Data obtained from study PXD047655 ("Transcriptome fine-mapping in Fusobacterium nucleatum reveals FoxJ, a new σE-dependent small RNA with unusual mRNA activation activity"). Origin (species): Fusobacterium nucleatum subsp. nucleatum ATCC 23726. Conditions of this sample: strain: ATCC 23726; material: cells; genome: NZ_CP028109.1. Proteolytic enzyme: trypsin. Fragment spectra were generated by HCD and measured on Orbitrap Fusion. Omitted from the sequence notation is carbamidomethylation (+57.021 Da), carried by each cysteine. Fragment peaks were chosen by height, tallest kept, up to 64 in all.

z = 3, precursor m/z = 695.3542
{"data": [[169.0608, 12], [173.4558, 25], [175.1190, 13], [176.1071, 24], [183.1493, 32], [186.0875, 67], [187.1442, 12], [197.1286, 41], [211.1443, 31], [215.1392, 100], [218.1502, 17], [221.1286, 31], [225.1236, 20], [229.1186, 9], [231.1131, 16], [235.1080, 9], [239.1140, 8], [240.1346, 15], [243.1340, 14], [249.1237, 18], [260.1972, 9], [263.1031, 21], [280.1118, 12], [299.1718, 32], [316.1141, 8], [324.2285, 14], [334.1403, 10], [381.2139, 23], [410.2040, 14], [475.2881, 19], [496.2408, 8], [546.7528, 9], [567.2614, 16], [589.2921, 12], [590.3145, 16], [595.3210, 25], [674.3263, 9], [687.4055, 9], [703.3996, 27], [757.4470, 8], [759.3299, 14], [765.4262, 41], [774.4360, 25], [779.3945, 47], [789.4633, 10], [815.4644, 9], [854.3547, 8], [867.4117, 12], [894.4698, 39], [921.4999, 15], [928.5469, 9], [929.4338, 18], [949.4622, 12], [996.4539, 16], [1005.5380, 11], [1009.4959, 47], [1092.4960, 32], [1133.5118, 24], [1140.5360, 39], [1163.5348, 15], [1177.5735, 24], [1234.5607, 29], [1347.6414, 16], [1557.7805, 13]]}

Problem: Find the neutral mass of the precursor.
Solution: 2083.041 Da, calculated as (m/z − 1.00728) × 3.

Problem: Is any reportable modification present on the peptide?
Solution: No modifications to list.

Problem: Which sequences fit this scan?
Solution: EIGQVPLLTHEEEIDYAK (99%)

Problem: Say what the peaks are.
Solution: 215.1392 = a_2 | 218.1502 = y_2 | 225.1236 = b_2-H2O | 243.1340 = b_2 | 299.1718 = internal IGQ | 324.2285 = internal PLL | 381.2139 = y_3 | 410.2040 = b_4-H2O | 496.2408 = y_4 | 567.2614 = y_9^2+ | 674.3263 = y_11^2+ | 779.3945 = y_13^2+ | 867.4117 = y_7 | 996.4539 = y_8 | 1133.5118 = y_9 | 1234.5607 = y_10 | 1347.6414 = y_11 | 1557.7805 = y_13
Probably mixed in: FDAELQADAALVK [z=2] - 263.1031 = b_2 | 334.1403 = b_3 | 687.4055 = y_7 | 815.4644 = y_8 | 928.5469 = y_9